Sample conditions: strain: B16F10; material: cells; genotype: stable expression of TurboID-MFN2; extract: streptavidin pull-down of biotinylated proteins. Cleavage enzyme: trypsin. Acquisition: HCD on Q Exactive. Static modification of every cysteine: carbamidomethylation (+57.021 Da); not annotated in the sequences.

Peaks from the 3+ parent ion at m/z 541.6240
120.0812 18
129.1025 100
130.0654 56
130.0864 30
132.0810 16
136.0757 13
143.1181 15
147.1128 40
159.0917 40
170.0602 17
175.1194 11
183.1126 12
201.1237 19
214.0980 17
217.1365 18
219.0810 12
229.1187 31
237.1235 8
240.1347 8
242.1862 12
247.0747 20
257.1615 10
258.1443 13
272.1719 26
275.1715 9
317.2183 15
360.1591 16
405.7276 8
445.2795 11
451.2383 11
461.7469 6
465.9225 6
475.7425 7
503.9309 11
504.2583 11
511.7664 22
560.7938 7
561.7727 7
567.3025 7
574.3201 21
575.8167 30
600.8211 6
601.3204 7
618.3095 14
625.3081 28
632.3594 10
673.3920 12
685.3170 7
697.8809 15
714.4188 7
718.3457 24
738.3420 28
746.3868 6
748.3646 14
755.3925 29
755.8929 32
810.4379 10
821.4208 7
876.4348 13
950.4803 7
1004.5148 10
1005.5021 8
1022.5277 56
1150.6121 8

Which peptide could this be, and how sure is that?
1) IDMIKPDHVEGIQK, probability 99%

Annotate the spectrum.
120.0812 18 none
129.1025 100 y(1)-18
130.0654 56 none
130.0864 30 y(1)-17
132.0810 16 none
136.0757 13 none
143.1181 15 none
147.1128 40 y(1)
159.0917 40 none
170.0602 17 none
175.1194 11 none
183.1126 12 none
201.1237 19 a(2)
214.0980 17 none
217.1365 18 none
219.0810 12 internal-DM-28
229.1187 31 b(2)
237.1235 8 none
240.1347 8 none
242.1862 12 internal-IK
247.0747 20 internal-DM
257.1615 10 y(2)-18
258.1443 13 y(2)-17
272.1719 26 none
275.1715 9 y(2)
317.2183 15 none
360.1591 16 b(3)
405.7276 8 y(7)^2+
445.2795 11 y(4)
451.2383 11 none
461.7469 6 none
465.9225 6 none
475.7425 7 b(8)^2+
503.9309 11 y(13)^3+
504.2583 11 none
511.7664 22 y(9)^2+
560.7938 7 none
561.7727 7 none
567.3025 7 y(10)-17^2+
574.3201 21 y(5)
575.8167 30 y(10)^2+
600.8211 6 none
601.3204 7 none
618.3095 14 b(11)^2+
625.3081 28 none
632.3594 10 y(11)^2+
673.3920 12 y(6)
685.3170 7 none
697.8809 15 y(12)^2+
714.4188 7 none
718.3457 24 none
738.3420 28 none
746.3868 6 y(13)-18^2+
748.3646 14 none
755.3925 29 y(13)^2+
755.8929 32 y(13)^2+ iso1
810.4379 10 none
821.4208 7 none
876.4348 13 none
950.4803 7 b(8)
1004.5148 10 y(9)-18
1005.5021 8 y(9)-17
1022.5277 56 y(9)
1150.6121 8 y(10)